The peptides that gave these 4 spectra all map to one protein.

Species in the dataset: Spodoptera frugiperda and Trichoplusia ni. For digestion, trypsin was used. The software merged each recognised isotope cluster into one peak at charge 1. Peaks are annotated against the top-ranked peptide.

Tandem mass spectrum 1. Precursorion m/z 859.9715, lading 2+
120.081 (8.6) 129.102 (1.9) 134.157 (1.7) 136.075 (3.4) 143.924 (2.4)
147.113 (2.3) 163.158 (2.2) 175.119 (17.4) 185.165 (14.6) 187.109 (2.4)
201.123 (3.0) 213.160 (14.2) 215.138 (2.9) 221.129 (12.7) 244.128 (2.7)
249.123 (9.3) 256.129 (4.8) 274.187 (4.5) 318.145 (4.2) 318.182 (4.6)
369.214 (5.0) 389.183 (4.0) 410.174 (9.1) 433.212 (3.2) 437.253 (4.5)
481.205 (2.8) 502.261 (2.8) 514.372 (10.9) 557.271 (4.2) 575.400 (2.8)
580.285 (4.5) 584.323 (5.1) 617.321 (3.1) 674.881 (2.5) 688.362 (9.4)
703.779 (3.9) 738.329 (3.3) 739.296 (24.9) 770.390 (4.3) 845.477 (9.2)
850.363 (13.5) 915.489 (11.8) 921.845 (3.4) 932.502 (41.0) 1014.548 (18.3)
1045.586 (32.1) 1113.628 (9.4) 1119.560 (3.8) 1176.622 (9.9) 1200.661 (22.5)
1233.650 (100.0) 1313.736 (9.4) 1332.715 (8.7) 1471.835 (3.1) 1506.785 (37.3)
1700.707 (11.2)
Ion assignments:
y1	175.119
y4	514.372
y7	845.477
y8	932.502
y9	1045.586
y10	1176.622
y11	1233.650
y11 2+	617.321
y12	1332.715
y14	1506.785
b2	213.160
y8-NH3	915.489
b4-H2O	369.214
a2	185.165
VS internal	187.109
LS internal	201.123
SVG internal	244.128
GMLS internal	389.183
Candidate sequences:
1. IVSSVGMLSSEDLLLR (confident, 99%)

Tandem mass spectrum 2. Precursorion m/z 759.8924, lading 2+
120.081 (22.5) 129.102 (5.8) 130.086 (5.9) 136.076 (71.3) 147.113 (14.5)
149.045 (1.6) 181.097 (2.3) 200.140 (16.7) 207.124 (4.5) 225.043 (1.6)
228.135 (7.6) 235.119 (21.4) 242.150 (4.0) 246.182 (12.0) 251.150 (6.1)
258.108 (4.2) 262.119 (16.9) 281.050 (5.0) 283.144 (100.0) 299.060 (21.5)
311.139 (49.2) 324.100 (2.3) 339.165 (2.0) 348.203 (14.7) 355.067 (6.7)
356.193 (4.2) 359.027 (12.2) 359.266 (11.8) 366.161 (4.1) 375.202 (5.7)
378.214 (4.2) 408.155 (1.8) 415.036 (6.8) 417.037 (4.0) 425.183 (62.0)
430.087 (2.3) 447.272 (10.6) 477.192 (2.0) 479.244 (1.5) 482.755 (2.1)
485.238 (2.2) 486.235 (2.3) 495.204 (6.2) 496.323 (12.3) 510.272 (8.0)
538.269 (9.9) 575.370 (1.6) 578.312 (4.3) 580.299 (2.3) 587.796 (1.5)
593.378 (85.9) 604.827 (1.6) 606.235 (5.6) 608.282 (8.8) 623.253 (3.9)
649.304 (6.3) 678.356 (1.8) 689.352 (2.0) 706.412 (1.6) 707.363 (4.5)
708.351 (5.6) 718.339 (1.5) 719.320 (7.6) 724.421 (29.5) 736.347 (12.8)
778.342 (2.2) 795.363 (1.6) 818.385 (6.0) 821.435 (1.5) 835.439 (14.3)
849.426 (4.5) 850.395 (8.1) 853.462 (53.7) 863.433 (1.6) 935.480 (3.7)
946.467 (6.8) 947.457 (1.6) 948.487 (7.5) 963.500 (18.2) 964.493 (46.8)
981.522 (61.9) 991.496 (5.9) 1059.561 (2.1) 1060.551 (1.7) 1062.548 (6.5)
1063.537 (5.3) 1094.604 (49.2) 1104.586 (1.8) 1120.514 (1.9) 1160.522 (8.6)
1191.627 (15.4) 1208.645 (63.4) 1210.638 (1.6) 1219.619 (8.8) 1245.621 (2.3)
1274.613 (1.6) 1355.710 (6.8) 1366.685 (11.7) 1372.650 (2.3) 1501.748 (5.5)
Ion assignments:
y1	147.113
y2	246.182
y3	359.266
y4	496.323
y5	593.378
y6	724.421
y7	853.462
y8	981.522
y9	1094.604
y10	1208.645
y10 2+	604.827
y11	1355.710
y11 2+	678.356
b2	311.139
b3	425.183
b4	538.269
b6	795.363
b9	1160.522
y1-H2O	129.102
y1-NH3	130.086
y8-H2O	963.500
y8-NH3	964.493
y8-NH3 2+	482.755
y10-NH3	1191.627
b3-NH3	408.155
b5-NH3	649.304
b6-NH3	778.342
a2	283.144
a4	510.272
NL-CO internal	200.140
PH-CO internal	207.124
NL internal	228.135
PH internal	235.119
LQ internal	242.150
HI internal	251.150
QE internal	258.108
FN internal	262.119
PHI internal	348.203
NLQ internal	356.193
MPH internal	366.161
FNL internal	375.202
PHIV internal	447.272
MPHI internal	479.244
NLQE internal	485.238
EMPH internal	495.204
immonium F	120.081
immonium Y	136.076
Candidate sequences:
1. YFNLQEMPHIVK (confident, 99%)

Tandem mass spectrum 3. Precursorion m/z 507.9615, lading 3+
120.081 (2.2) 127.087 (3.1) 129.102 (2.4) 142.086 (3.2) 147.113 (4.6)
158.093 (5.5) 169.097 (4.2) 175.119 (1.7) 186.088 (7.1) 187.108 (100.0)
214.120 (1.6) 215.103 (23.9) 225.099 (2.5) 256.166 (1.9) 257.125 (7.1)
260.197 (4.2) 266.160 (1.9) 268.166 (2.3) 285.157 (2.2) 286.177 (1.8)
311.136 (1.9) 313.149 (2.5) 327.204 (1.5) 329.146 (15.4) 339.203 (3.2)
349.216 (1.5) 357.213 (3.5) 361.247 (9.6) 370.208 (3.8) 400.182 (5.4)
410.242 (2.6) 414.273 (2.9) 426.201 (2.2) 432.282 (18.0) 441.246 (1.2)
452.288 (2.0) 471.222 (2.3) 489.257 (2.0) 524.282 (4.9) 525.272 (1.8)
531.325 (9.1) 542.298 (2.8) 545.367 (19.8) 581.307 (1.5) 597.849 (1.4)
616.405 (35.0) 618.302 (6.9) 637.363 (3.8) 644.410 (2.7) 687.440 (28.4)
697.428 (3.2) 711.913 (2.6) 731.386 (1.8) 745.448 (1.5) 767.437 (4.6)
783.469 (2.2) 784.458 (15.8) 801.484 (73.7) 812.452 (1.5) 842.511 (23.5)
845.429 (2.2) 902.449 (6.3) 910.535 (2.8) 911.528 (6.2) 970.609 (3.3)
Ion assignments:
y1	175.119
y5	531.325
y6	644.410
y8	842.511
y9	970.609
y11 2+	597.849
y13 2+	711.913
b2	215.103
y1-NH3	158.093
a2	187.108
KPT internal	327.204
GLVS internal	357.213
Candidate sequences:
1. VDLSHKPTLGLVSR (confident, 99%)

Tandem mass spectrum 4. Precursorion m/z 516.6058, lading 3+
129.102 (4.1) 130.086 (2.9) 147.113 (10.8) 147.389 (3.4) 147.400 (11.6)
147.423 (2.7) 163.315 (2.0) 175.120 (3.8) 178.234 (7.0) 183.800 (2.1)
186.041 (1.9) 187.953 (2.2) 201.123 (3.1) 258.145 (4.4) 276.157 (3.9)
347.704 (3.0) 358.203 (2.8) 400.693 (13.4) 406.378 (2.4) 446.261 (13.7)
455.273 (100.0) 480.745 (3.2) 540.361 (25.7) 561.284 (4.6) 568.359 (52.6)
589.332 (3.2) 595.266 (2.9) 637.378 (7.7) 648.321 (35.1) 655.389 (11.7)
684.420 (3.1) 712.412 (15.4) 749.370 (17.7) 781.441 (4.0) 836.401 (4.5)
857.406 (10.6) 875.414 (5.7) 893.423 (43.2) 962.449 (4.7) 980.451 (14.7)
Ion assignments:
y1	147.113
y2	276.157
y4	446.261
y5	561.284
y6	648.321
y7	749.370
y8	836.401
y9	893.423
y10	980.451
b4	455.273
b5	568.359
b6	655.389
b7	712.412
y1-H2O	129.102
y1-NH3	130.086
y2-H2O	258.145
y9-H2O	875.414
y10-H2O	962.449
b6-H2O	637.378
b7-H2O 2+	347.704
b8-H2O	781.441
a5	540.361
a7	684.420
LS internal	201.123
Candidate sequences:
1. RLANLSGSTSDGLEK (confident, 99%)

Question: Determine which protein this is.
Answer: Cystathionine beta-synthase (LOC113504890, A0A7E5WSQ6, Trichoplusia ni).

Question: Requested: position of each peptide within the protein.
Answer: YFNLQEMPHIVK (17-28), RLANLSGSTSDGLEK (426-440), VDLSHKPTLGLVSR (449-462), IVSSVGMLSSEDLLLR (481-496).

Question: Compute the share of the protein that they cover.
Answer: In residues: 57 of 507, or 11%.